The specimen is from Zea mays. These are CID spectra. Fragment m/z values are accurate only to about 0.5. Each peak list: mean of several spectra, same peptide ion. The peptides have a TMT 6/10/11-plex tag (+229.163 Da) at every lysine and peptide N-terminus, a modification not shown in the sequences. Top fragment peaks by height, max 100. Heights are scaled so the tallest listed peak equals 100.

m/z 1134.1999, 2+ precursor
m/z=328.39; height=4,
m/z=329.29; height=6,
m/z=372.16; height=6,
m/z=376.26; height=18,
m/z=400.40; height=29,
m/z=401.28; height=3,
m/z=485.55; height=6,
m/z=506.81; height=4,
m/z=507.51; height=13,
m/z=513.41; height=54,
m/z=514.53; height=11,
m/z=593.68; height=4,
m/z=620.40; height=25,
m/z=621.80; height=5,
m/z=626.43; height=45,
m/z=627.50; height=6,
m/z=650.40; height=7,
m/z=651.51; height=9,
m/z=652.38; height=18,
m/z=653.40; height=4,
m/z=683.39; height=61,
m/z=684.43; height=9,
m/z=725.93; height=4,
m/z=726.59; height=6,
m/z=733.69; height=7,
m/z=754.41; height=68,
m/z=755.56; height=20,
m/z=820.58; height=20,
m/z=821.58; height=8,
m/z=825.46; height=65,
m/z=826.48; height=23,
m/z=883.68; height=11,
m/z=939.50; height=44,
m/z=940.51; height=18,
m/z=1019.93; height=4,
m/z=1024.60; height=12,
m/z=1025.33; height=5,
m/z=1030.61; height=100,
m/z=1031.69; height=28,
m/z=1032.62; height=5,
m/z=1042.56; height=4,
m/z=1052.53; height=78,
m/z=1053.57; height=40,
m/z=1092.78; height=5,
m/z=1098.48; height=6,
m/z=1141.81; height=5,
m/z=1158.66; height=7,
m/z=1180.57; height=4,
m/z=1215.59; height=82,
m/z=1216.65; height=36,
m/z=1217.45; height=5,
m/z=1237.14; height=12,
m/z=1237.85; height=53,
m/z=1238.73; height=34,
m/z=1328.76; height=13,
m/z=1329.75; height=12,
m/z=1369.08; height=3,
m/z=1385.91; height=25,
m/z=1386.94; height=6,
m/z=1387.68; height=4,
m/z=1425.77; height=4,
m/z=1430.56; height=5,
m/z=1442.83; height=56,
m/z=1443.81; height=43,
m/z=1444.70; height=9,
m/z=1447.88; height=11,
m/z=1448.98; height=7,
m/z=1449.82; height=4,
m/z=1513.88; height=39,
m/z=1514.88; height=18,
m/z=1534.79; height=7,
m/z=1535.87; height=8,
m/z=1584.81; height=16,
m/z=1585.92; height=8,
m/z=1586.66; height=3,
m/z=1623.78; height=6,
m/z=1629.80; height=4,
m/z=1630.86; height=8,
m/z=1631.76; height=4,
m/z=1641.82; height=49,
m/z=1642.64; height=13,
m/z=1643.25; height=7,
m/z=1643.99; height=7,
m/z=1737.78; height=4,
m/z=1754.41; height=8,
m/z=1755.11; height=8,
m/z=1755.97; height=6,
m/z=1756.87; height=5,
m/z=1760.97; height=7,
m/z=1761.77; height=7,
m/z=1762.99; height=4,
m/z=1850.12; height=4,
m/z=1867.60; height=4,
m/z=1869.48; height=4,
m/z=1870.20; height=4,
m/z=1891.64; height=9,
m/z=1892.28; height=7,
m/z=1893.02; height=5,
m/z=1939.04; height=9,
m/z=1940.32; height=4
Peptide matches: {"VAILGAAGGIGQPLSLLMK": 0.99}
Molecular formula: C98[13C]8H185N23[15N]2O26S; Monoisotopic mass: 2266.3852 Da; Share of listed intensity explained: 85%
Explained peaks: b1 329.29, a2 372.16, y1 376.26, b2 400.40, b2 13C 401.28, y2 507.51, b3 513.41, b3 13C 514.53, y3 620.40, b4 626.43, b4 13C 627.50, b5 683.39, b5 13C 684.43, a6 726.59, b6 754.41, b6 13C 755.56, y5 820.58, b7 825.46, b7 13C 826.48, b9 939.50, b9 13C 940.51, a10 1024.60, y7 1030.61, y7 13C 1031.69, b10 1052.53, b10 13C 1053.57, y8 1158.66, y9 1215.59, y9 13C 1216.65, b12 1237.85, b12 13C 1238.73, y10 1328.76, y10 13C 1329.75, y11 1385.91, y11 13C 1386.94, y12-17 1425.77, y12 1442.83, y12 13C 1443.81, b14 1447.88, b14 13C 1448.98, y13 1513.88, y13 13C 1514.88, b15 1534.79, b15 13C 1535.87, y14 1584.81, y14 13C 1585.92, y15-18 1623.78, b16-17 1630.86, b16-17 13C 1631.76, y15 1641.82, y15 13C 1642.64, y16 1755.11, y16 13C 1755.97, b17 1760.97, y17-18 1850.12, b18 1892.28, y18 1939.04